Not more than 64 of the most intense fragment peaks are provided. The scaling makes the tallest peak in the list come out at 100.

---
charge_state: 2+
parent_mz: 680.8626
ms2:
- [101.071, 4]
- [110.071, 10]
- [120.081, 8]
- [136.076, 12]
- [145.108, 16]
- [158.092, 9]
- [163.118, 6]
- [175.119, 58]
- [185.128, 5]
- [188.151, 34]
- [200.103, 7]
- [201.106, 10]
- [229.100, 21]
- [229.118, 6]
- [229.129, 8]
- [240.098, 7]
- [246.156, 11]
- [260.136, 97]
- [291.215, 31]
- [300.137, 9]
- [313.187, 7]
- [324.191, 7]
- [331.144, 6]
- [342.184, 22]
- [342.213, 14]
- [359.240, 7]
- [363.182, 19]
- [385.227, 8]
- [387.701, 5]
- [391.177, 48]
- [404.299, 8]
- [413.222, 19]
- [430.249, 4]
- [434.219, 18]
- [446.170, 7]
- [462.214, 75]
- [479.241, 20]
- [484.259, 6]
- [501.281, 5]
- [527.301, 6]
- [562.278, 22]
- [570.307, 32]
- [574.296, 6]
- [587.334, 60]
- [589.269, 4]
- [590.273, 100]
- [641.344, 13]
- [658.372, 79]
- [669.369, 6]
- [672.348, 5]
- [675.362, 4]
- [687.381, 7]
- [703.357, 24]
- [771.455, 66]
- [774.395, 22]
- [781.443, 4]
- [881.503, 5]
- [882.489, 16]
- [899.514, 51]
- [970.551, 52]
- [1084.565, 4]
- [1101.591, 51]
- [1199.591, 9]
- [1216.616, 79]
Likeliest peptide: (+144.10)-DMAQIAPMLAR
Conf.: secure
Chemical formula: C55[13C]3H101N16[15N]O16S2 | Mass error: -1.3 ppm | Matched intensity: 78% | Bonds covered: 9 of 10 | Source protein: Protein-tyrosine sulfotransferase 2 (Tpst2, O88856) | Position in protein: 311-321 | Measured neutral mass: 1359.711 Da | Order taken from the database: P7-M8
Matched peaks: 101.071 = imm Q, 145.108 = intact tag, 158.092 = y1-NH3, 175.119 = y1, 185.128 = internal IA, 200.103 = internal AQ, 201.106 = internal PM-CO, 229.100 = internal PM, 229.129 = y2-NH3, 246.156 = y2, 260.136 = b1, 300.137 = internal APM, 313.187 = internal AQI, 331.144 = internal MAQ, 342.184 = internal PML, 342.213 = y3-NH3, 359.240 = y3, 363.182 = a2, 391.177 = b2, 413.222 = internal IAPM, 434.219 = a3, 462.214 = b3, 562.278 = a4, 570.307 = y5-NH3, 587.334 = y5, 590.273 = b4, 641.344 = y6-NH3, 658.372 = y6, 672.348 = prec-NH3^2+, 675.362 = a5, 703.357 = b5, 771.455 = y7, 774.395 = b6, 882.489 = y8-NH3, 899.514 = y8, 970.551 = y9, 1084.565 = y10-NH3, 1101.591 = y10

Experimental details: Sample: Mus musculus. Conditions of this sample: material: sperm; itraq mix: Cmtm4 knockout and wild type. Proteins were digested with trypsin. Instrument of acquisition: Q Exactive.